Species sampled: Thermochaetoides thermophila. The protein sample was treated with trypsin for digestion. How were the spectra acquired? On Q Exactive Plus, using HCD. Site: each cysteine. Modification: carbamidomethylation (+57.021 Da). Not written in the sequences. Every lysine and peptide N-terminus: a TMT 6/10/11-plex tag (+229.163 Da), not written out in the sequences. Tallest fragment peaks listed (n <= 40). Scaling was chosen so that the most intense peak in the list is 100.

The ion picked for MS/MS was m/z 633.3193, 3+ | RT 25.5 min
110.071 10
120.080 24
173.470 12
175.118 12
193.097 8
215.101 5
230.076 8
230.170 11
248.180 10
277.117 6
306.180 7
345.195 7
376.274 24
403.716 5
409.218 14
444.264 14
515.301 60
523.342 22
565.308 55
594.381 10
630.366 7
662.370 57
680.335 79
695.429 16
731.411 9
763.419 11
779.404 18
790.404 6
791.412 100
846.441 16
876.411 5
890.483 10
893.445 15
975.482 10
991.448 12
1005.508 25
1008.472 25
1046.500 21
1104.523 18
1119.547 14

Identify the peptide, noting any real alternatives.
#1 DVAFEVDNVDGVYAR (confidence 99%)

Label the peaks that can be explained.
| m/z | ion |
|---|---|
| 791.412 | b5 |
| 680.335 | y6 |
| 515.301 | b3 |
| 662.370 | b4 |
| 565.308 | y5 |
| 1008.472 | y9 |
| 1005.508 | b7 |
| 120.080 | immonium F |
| 779.404 | y7 |
| 893.445 | y8 |
| 444.264 | b2 |
| 1119.547 | b8 |
| 409.218 | y3 |
| 175.118 | y1 |
| 991.448 | y9-17 |
| 230.170 | tag ion |
| 763.419 | a5 |
| 890.483 | b6 |
| 230.076 | internal-DN |
| 345.195 | b1 |
| 277.117 | internal-FE |
| 876.411 | y8-17 |
| 215.101 | internal-VD |
Probably co-isolated: ADTLTDEEVTAFK (3+), giving y1 376.274, y2 523.342, y3 594.381, b4 630.366, y4 695.429, b5 731.411, b6 846.441, b7 975.482, b8 1104.523